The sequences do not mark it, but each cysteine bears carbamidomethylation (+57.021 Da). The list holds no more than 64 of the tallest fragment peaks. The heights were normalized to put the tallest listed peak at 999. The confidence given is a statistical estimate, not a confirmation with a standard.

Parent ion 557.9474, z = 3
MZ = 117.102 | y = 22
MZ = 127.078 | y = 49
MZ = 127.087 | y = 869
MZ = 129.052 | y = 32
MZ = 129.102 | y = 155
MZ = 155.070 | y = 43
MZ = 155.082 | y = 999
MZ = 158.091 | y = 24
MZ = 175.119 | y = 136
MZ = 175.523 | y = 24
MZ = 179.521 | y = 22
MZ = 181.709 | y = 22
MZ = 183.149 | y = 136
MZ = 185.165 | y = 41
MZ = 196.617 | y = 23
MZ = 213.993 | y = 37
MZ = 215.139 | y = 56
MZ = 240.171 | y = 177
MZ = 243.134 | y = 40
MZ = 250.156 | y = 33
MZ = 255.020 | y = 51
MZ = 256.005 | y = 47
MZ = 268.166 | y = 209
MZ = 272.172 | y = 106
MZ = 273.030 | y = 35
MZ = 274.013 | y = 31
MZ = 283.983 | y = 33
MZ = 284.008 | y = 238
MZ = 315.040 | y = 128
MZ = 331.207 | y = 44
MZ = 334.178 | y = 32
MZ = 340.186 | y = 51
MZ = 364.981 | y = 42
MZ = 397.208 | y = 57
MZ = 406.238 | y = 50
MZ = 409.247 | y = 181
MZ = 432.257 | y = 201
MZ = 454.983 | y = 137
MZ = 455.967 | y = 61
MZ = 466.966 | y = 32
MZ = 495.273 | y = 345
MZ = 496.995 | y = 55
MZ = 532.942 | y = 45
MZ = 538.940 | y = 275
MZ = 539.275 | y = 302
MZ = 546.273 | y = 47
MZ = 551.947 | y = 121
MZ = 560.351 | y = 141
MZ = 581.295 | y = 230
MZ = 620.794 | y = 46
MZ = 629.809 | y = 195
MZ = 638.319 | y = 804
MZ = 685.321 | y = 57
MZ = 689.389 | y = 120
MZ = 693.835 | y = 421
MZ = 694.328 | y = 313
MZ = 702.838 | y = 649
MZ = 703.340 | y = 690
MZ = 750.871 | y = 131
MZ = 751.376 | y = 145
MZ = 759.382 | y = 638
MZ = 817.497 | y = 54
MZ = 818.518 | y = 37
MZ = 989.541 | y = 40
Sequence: GPLENGDGDKEKTGVR
Certainty: secure
Elemental formula: C68H114N22O27; Theoretical neutral mass: 1670.8224 Da; Protein match: Polycomb group RING finger protein 2 (PCGF2, P35227); Observed mass: 1670.820 Da; Stretches of unproven order: G6-D7, G8-D9, G14-V15
Matched peaks:
y1 +R: 175.119
y3 +GV: 331.207
y4 +T: 432.257
y5 +K: 560.351
y6 +E: 689.389
y7 +K: 817.497
y7^2+: 409.247
y9 +GD: 989.541
y9^2+: 495.273
y11^2+ +GD: 581.295
y12^2+ +N: 638.319
y13^2+ +E: 702.838
y14^2+ +L: 759.382
y15^3+ +P: 538.940
b2 +GP: 155.082
b3 +L: 268.166
b4 +E: 397.208
b12^2+: 620.794
y1-NH3: 158.091
y12-NH3^2+: 629.809
y13-H2O^2+: 693.835
y13-NH3^2+: 694.328
y14-NH3^2+: 750.871
b3-H2O: 250.156
a2: 127.087
a3: 240.171
prec-H2O^3+: 551.947
LE-CO internal: 215.139
LE internal: 243.134
PLE internal: 340.186
y15^3+ isotope: 539.275
y13^2+ isotope: 703.340
y14-NH3^2+ isotope: 751.376

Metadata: Taxon: Homo sapiens. Digestion protease: trypsin. These are HCD spectra.